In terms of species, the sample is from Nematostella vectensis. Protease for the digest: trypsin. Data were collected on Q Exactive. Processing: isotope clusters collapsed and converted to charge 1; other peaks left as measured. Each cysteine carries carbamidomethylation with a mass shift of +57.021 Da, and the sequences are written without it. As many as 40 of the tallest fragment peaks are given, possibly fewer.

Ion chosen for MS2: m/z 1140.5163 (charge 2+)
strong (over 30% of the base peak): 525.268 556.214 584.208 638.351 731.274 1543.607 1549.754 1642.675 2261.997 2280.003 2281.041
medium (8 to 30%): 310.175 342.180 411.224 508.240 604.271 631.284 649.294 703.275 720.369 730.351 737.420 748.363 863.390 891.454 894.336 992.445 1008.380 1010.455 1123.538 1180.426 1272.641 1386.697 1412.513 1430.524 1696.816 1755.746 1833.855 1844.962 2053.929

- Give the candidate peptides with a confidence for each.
  [-17.0265]-QDYGHFYNGDSYIVLNTYK (confidence 99%)

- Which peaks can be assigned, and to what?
  prec	2280.003
b5	584.208
a5	556.214
b6	731.274
y5	638.351
y13	1549.754
y4	525.268
b14	1642.675
b13	1543.607
y6	737.420
y2	310.175
y14	1696.816
b7	894.336
b12	1430.524
y3	411.224
y12	1386.697
b10	1180.426
b8	1008.380
y11	1272.641
b12-H2O	1412.513
y17	2053.929
y15	1833.855
b15	1755.746
y4-NH3	508.240

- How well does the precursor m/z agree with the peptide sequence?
  The calculated m/z comes out at 1140.5158, for an error of +0.4 ppm.

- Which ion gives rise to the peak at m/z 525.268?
  What appears at m/z 525.268 is y4, namely the last 4 residues (NTYK), charge 1+.

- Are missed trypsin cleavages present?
  None present.

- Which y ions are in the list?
  y2, y3, y4, y5, y6, y11, y12, y13, y14, y15 and y17.